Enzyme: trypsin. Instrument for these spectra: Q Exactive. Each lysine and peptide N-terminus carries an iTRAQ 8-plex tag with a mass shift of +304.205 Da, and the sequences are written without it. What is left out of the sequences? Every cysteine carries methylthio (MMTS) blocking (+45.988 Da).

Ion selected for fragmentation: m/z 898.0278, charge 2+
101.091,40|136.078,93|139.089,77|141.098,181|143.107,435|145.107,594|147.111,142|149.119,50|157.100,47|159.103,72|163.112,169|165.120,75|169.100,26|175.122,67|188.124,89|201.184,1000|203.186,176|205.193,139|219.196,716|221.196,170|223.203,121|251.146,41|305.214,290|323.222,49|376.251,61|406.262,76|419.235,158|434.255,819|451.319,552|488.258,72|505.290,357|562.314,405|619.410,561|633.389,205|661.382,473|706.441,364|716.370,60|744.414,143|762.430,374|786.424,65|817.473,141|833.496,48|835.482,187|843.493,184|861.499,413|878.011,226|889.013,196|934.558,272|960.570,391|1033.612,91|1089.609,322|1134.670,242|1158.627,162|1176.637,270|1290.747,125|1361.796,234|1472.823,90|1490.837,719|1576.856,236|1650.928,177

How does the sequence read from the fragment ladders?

For the precursor at m/z 898.0278 in charge state 2+, the neutral mass is 1794.041 Da.

The y series is read from the C-terminus and starts from water plus a proton (19.018):
y1 451.319: +432.301 = K(+304.21)
y3 619.410: +168.091 = tentatively A + P, order unknown
y4 706.441: +87.031 = S
y5 835.482: +129.041 = E
y6 934.558: +99.076 = V
y7 1033.612: +99.054 = V
y8 1134.670: +101.058 = T
y10 1290.747: +156.077 = tentatively G + V, order unknown
y11 1361.796: +71.049 = A
From the last y ion to the intact peptide (MH+): 433.25 = E with the terminal +304.21

From a start of one proton (1.007), the b ions read from the N-terminal end:
b1 434.255: +433.248 = E with the terminal +304.21
b2 505.290: +71.035 = A
b3 562.314: +57.024 = G
b4 661.382: +99.068 = V
b5 762.430: +101.048 = T
b6 861.499: +99.069 = V
b7 960.570: +99.071 = V
b8 1089.609: +129.039 = E
b9 1176.637: +87.028 = S
MH+ - H2O - last b ion: 600.40 = a gap, not read here

Result: EAGVTVVES<gap 168.091>K, incomplete where a mass is shown.

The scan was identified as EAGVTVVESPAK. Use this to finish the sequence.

The gap of 168.091 is PA, calculated 168.090.
Total: 1794.035 Da calculated, 1794.041 Da from the precursor.

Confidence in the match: confident
Ion assignments:
- y1, 451.319
- y3, 619.410
- y4, 706.441
- y5, 835.482
- y6, 934.558
- y7, 1033.612
- y8, 1134.670
- y10, 1290.747
- y11, 1361.796
- b1, 434.255
- b2, 505.290
- b3, 562.314
- b4, 661.382
- b5, 762.430
- b6, 861.499
- b7, 960.570
- b8, 1089.609
- b9, 1176.637
- y5-H2O, 817.473
- b5-H2O, 744.414
- b6-H2O, 843.493
- b9-H2O, 1158.627
- a1, 406.262
- a4, 633.389
- precursor-H2O++, 889.013
- intact tag, 305.214